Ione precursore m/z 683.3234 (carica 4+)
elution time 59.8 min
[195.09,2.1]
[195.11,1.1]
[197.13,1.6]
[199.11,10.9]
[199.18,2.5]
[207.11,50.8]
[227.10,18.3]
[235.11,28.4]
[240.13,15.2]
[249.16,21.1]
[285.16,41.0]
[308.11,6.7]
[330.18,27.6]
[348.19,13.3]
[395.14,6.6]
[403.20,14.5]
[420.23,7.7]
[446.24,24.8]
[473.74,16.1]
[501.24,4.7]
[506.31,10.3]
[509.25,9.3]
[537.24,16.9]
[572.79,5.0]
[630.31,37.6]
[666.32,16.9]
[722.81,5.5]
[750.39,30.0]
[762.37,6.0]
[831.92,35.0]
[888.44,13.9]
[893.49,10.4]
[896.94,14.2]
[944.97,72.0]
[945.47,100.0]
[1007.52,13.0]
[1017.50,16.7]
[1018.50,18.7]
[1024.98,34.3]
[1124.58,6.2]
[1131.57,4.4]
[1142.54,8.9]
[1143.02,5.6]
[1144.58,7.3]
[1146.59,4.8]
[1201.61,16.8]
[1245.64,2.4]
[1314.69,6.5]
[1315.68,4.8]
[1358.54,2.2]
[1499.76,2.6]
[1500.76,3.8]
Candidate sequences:
  GNLYSFGCPEYGQLGHNSDGKFIAR | 90%
Molecular formula: C121H176N34O37S | Calculated mass: 2729.2656 Da | Matched intensity: 51% | Bonds covered: 11 of 24 | From protein: Protein RCC2 (Rcc2, Q8BK67) | Taxon: Mus musculus
Fragment annotation:
285.16: b(3)
308.11: internal FGC
395.14: internal SFGC
506.31: y(4)
572.79: y(10)^2
630.31: y(17)^3
750.39: y(14)^2
831.92: y(15)^2
893.49: y(8)
944.97: y(17)^2
945.47: y(17)^2 M+1
1007.52: y(9)
1024.98: y(19)^2
1144.58: y(10)
1201.61: y(11)
1314.69: y(12)
1499.76: y(14)
1500.76: y(14) M+1

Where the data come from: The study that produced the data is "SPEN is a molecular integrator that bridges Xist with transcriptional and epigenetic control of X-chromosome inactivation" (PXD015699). Source species: Mus musculus. Sample conditions: material: nuclear extract; extract: GFP-trap immunoprecipitate. Proteins were digested with trypsin. Precursors were fragmented using HCD; instrument: Q Exactive HF-X.